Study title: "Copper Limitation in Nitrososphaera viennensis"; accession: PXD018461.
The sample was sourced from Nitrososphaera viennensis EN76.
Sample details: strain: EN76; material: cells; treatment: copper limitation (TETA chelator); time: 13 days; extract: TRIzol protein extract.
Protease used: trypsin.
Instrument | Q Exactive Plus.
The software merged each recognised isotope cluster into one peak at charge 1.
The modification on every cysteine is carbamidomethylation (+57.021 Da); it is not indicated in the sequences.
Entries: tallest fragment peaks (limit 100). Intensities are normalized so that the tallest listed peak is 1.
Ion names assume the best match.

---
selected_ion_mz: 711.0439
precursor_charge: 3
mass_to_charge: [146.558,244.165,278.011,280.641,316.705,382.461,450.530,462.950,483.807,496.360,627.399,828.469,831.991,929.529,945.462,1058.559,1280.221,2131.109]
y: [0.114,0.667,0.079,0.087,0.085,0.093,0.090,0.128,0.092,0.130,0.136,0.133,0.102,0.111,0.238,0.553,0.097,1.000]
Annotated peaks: 244.165 = y2 +PK, 945.462 = y9, 496.360 = b4, 627.399 = b5 +M, 828.469 = b7 +SN, 929.529 = b8 +T, 1058.559 = b9 +E, 2131.109 = precursor
Suggested sequence: RILIMSNTEKDGQSSINPK
Probability correct: 90%
Theoretical neutral mass: 2130.1103 Da | Precursor error: -0.2 ppm | Share of listed intensity explained: 75% | Source protein: 50S ribosomal protein L3 (rpl3p, A0A060HGI5) | Residues: 262-280